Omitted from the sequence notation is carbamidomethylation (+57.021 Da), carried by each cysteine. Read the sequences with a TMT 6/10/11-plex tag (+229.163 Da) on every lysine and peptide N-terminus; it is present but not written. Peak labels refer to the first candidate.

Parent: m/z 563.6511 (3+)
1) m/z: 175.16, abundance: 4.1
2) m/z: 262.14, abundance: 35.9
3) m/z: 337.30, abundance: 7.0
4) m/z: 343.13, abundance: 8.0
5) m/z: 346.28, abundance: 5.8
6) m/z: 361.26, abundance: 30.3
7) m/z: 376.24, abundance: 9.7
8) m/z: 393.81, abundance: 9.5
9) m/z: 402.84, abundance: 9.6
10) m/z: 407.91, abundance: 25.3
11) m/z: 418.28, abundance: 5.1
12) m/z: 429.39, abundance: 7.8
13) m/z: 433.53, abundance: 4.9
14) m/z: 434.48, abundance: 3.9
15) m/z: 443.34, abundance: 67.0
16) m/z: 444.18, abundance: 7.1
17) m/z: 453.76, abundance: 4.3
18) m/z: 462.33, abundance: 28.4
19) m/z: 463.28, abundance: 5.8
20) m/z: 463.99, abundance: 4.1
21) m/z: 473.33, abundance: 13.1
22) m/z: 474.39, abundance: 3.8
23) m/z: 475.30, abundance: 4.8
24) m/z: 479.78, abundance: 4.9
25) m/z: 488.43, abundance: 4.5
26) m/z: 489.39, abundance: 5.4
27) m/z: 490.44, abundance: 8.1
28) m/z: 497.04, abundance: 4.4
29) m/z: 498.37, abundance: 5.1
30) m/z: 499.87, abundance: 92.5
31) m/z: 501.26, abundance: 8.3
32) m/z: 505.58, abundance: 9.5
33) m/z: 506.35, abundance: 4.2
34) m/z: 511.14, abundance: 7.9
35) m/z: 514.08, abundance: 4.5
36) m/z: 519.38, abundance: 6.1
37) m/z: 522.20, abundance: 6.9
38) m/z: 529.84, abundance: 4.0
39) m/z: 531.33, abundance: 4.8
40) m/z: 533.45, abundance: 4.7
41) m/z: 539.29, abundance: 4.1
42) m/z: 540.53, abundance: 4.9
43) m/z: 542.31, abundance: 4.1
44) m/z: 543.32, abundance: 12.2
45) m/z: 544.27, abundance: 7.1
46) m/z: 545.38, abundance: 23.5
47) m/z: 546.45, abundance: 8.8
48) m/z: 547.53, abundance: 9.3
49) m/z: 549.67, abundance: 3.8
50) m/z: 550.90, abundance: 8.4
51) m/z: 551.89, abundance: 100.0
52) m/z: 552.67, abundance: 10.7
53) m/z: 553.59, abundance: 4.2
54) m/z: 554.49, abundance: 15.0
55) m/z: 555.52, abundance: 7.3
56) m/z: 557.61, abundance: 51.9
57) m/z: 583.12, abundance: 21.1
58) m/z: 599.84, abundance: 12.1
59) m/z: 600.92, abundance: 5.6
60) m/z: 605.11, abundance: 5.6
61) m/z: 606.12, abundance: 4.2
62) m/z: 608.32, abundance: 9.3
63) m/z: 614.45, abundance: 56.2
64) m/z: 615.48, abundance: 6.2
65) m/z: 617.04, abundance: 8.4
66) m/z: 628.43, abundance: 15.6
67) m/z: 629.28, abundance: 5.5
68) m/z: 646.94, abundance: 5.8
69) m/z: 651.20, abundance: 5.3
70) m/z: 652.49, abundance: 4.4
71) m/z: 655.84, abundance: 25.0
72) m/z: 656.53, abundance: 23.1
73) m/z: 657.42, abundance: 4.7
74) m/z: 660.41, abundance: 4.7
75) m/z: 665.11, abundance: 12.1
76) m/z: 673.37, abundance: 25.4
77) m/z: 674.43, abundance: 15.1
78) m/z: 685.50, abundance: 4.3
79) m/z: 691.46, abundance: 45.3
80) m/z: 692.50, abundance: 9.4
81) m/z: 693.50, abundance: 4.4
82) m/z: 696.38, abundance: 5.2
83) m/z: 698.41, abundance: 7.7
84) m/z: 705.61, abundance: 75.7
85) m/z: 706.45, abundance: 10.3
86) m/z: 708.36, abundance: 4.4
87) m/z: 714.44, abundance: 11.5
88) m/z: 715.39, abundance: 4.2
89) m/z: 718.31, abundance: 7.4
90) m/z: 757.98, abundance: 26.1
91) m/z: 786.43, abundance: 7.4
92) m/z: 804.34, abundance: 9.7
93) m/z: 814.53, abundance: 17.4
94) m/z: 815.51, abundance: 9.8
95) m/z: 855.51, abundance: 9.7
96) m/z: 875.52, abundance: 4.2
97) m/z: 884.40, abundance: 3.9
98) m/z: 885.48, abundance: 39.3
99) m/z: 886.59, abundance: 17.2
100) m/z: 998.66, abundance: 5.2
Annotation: {"175.16": "y1+ +R", "262.14": "y2+ +S", "361.26": "y3+ +V", "462.33": "y4+ +T", "691.46": "y6+ +QT", "402.84": "y7++ +L", "875.52": "y8+ +A", "531.33": "y10++ +GE", "628.43": "b4+", "685.50": "b5+ +G", "814.53": "b6+ +E", "885.48": "b7+ +A", "443.34": "b7++", "998.66": "b8+ +L", "499.87": "b8++", "614.45": "b10++ +QT", "665.11": "b11++ +T", "714.44": "b12++ +V", "757.98": "b13++ +S", "545.38": "y5-H2O+", "673.37": "y6-H2O+", "393.81": "y7-H2O++", "705.61": "b12-H2O++", "557.61": "precursor-H2O+++", "463.28": "y4+ M+1", "546.45": "y5-H2O+ M+1", "629.28": "b4+ M+1", "692.50": "y6+ M+1", "815.51": "b6+ M+1", "886.59": "b7+ M+1"}
Best candidate: VDALGEALQTTVSR [0.99]
Elemental formula: C69[13C]4H126N19[15N]O25 | Calculated mass: 1687.9308 Da | Explained intensity: 54% | Cleavages seen: 9 of 13 | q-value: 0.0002 | Species: Homo sapiens | Precursor neutral mass: 1687.931 Da | Order not fixed by the main ion series: V1-L4, Q9-T10

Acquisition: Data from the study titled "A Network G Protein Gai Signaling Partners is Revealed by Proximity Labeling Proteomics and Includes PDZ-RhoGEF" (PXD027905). The sample analysed here came from Homo sapiens. Protease: trypsin. For these measurements the instrument was Orbitrap Fusion and fragmentation was done by CID. Low-resolution MS/MS; allow 0.5 m/z on fragment masses.